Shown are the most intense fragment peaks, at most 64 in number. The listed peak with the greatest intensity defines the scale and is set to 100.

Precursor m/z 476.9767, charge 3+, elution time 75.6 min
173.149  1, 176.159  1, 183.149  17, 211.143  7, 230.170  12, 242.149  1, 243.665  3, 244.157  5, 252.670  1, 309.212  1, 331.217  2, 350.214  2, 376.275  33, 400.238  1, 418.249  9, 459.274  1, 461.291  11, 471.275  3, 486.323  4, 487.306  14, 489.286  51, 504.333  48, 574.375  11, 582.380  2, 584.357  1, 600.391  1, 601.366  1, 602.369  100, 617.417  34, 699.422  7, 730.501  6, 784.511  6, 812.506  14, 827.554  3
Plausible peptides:
  (+229.16)-TSALPIIQK(+229.16) - 99%
Formula: C60[13C]8H119N13[15N]2O17 | Calculated monoisotopic mass: 1427.9117 Da | Backbone bonds with an ion: 8 of 8 | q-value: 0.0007 | From protein: Perilipin-2 (PLIN2, Q99541) | Protein positions: 63-71 | Taxon: Homo sapiens | Neutral mass: 1427.908 Da | Specificity: one end was not made by the enzyme
Interpreted peaks: {"183.149": "internal LP-28", "211.143": "internal LP", "230.170": "intact tag", "242.149": "internal IQ", "244.157": "y2-17^2+", "252.670": "y2^2+", "309.212": "y3^2+", "331.217": "b1", "376.275": "y1", "400.238": "b2-18", "418.249": "b2", "461.291": "a3", "471.275": "b3-18", "486.323": "y2-18", "487.306": "y2-17", "489.286": "b3", "504.333": "y2", "574.375": "a4", "584.357": "b4-18", "600.391": "y3-17", "602.369": "b4", "617.417": "y3", "699.422": "b5", "730.501": "y4", "784.511": "a6", "812.506": "b6", "827.554": "y5"}

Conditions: Organism: Homo sapiens. Experimental condition: strain: SK-MEL-28; material: melanoma cells. Proteolytic enzyme: trypsin. Peptides were fragmented with HCD and the spectra were recorded on Orbitrap Exploris 480.